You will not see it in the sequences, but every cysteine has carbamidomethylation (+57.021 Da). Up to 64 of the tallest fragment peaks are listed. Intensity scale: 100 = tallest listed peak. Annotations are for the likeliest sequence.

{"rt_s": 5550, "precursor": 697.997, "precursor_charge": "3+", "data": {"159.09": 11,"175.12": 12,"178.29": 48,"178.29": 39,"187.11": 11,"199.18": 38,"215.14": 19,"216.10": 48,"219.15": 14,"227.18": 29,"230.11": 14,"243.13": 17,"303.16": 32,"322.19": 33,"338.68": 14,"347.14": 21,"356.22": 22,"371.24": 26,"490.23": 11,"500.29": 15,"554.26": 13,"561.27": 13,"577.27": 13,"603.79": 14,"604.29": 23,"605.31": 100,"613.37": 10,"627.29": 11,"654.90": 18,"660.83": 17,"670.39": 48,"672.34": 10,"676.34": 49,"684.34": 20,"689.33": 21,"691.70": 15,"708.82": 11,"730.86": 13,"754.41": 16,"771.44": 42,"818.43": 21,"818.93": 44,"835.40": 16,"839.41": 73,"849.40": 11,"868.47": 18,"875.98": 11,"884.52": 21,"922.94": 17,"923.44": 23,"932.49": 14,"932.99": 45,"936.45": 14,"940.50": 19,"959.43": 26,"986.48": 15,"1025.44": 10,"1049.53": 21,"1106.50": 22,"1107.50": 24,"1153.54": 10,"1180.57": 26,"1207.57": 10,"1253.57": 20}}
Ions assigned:
175.12 → y1
303.16 → y5++
322.19 → y2
338.68 → y6++
605.31 → y5
676.34 → y6
839.41 → y7
959.43 → b9
986.48 → y8
1106.50 → b10
1253.57 → b11
ID: ISQSVDDVDFFYAPADFR, strong
Formula: C96H134N22O31
Calculated mass: 2090.9585 Da
Matched intensity: 27%
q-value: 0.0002
Protein: CDP-diacylglycerol--serine O-phosphatidyltransferase PssA (pssA, P23830)
Measured neutral mass: 2090.969 Da
Residues the ladder does not order: I1-D9, P14-D16
Likely also present: TQTYNADAIEVLTGLEPVR (3+), giving b2 230.11, y3 371.24, y4 500.29, y5 613.37, y6 670.39, y7 771.44, y8 884.52, b10 1107.50

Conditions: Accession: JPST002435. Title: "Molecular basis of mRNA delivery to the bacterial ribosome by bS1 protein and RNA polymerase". Taxonomy: Escherichia coli. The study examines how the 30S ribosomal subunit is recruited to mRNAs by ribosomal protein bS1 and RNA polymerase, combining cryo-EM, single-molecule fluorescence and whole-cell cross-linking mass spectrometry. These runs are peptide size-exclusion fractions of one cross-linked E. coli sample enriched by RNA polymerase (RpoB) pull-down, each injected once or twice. Sample details: fraction: peptide SEC fraction 9. Proteins were subjected to digestion with trypsin. Note that the data were acquired on Orbitrap Fusion Lumos with HCD fragmentation.